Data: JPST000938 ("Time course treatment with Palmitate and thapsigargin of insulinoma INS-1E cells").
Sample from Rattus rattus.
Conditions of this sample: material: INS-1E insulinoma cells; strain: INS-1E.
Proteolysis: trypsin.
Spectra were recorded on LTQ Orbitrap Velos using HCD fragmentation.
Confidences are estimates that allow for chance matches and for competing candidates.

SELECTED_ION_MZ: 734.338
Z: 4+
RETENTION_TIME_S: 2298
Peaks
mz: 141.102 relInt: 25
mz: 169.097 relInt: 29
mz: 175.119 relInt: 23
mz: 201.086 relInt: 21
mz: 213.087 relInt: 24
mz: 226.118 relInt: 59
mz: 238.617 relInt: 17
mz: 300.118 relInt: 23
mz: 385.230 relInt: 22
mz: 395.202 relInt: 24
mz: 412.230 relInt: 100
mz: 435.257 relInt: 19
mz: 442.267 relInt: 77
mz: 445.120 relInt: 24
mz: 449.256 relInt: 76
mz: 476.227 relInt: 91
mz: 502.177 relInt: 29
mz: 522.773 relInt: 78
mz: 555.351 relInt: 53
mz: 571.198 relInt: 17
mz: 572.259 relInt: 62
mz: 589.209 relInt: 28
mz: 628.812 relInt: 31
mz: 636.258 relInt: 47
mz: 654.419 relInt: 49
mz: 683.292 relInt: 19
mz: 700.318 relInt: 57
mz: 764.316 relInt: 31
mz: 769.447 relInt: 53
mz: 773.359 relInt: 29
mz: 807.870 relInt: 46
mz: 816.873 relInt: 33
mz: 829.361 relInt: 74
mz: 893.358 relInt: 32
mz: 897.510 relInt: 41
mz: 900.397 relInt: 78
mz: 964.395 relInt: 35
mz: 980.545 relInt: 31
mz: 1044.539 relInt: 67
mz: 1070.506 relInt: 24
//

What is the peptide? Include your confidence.
(+304.21)-HLVDQM(+15.99)PDSSDSPAGLAEQC(+57.02)PGM(+15.99)R, 99%

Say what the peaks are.
ion	m/z
internal PA-CO	141.102
internal PA	169.097
y1	175.119
internal AE	201.086
internal PD	213.087
internal PAG	226.118
y4^2	238.617
internal PDS	300.118
b4^2	385.230
y4-CH4SO	412.230
b1	442.267
b5^2	449.256
y4	476.227
internal PDSSD	502.177
b6^2	522.773
b2	555.351
y5-CH4SO	572.259
internal PDSSDS	589.209
b8^2	628.812
y5	636.258
b3	654.419
y6-CH4SO	700.318
y6	764.316
b4	769.447
b11^2	773.359
b12-H2O^2	807.870
b12^2	816.873
y7-CH4SO	829.361
y7	893.358
b5	897.510
y8-CH4SO	900.397
y8	964.395
b6-CH4SO	980.545
b6	1044.539
y10-CH4SO	1070.506

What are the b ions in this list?
b1, b2, b3, b4, b5, b6, b8, b11 and b12.

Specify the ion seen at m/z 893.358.
Identity of m/z 893.358: y7 - the last 7 residues (EQCPGMR), charge 1+.